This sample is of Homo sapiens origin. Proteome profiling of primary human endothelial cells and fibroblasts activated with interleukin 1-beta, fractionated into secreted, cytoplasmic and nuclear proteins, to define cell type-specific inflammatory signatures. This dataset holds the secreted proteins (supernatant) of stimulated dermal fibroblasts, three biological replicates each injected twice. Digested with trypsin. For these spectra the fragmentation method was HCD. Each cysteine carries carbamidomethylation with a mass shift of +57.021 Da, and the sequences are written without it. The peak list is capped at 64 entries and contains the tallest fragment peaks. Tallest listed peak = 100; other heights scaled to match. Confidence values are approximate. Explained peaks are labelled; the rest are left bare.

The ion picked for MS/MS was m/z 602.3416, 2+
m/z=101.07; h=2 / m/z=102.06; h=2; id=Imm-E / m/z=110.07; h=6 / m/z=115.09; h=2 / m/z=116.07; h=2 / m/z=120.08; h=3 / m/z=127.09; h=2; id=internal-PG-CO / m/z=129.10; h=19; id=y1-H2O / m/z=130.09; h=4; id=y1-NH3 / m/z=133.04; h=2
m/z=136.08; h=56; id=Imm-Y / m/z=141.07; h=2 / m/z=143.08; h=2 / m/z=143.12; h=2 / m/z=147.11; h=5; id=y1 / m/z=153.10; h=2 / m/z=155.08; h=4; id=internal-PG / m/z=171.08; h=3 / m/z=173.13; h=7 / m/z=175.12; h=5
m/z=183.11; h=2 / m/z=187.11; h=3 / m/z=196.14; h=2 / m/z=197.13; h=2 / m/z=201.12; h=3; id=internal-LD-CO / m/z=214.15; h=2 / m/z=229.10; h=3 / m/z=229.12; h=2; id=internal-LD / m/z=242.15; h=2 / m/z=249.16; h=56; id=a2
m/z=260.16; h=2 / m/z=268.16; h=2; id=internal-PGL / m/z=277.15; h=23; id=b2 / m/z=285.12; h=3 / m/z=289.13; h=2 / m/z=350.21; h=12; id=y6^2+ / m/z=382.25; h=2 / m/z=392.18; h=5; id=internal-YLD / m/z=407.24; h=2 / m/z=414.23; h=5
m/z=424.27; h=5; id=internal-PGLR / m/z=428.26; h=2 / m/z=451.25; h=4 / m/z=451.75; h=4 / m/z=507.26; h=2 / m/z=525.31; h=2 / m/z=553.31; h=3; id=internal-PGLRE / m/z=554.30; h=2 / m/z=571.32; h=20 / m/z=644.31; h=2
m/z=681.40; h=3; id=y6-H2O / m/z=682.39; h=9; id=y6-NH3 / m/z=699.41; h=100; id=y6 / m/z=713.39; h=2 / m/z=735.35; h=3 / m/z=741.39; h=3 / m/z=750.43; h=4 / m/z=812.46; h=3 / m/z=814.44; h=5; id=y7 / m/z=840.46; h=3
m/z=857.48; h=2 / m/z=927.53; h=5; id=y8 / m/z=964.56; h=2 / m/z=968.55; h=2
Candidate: LYLDPGLREK
Estimated probability: 0.90
Mods: none | Elemental formula: C55H90N14O16 | Error: +2.3 ppm | Intensity explained: 71% | Cleavages seen: 4 of 9 | Protein match: Multifunctional procollagen lysine hydroxylase and glycosyltransferase LH3 (PLOD3, O60568) | Protein positions: 198-207 | Protein's organism: Homo sapiens | Residues the ladder does not order: L1-Y2, P5-E9